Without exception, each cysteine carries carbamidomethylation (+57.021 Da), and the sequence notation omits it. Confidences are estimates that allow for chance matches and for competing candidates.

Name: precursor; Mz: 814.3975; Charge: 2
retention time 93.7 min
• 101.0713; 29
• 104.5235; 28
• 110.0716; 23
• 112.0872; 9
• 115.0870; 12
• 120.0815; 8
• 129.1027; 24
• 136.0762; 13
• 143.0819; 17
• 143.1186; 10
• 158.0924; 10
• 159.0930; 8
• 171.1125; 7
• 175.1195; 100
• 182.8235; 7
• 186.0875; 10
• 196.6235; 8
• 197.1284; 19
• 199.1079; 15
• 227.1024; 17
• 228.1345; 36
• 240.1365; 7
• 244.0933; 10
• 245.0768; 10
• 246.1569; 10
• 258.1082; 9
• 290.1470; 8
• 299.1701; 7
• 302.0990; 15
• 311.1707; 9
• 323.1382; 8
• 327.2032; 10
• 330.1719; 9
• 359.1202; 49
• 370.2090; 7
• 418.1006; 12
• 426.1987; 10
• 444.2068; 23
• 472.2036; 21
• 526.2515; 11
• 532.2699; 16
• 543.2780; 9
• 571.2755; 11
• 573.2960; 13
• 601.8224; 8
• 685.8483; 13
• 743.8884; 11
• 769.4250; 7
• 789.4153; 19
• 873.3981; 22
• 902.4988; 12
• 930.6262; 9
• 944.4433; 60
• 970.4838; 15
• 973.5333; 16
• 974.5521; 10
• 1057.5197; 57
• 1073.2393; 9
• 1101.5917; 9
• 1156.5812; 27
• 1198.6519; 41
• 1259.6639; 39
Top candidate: DEGGLVIACTHTQAR
Probability: 99%
PTMs: only the fixed ones | Matched intensity: 50% | Cleavages seen: 9 of 14 | Residues the ladder does not order: D1-E2, C9-Q13
Ion assignments:
175.1195 → y1+
246.1569 → y2+
873.3981 → y7+
944.4433 → y8+
1057.5197 → y9+
1156.5812 → y10+
245.0768 → b2+
302.0990 → b3+
359.1202 → b4+
472.2036 → b5+
571.2755 → b6+
158.0924 → y1-NH3+
444.2068 → a5+
543.2780 → a6+
228.1345 → internal-GGL
244.0933 → internal-EGG
327.2032 → internal-GGLV
101.0713 → Imm-Q
110.0716 → Imm-H
112.0872 → Imm-R-NH3
Looks chimeric with: AAVQGTQAIKEEIDR/2 at m/z 814.93, with b2+ 143.0819, y2+ 290.1470, b4+ 370.2090, y4+ 532.2699, y6+ 789.4153, y7+ 902.4988, y8+ 973.5333, y9+ 1101.5917, y11+ 1259.6639

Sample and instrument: Organism(s): Bordetella bronchiseptica. Sample conditions: material: cells; medium: Stainer-Scholte medium. The protease used was trypsin. Run on Q Exactive.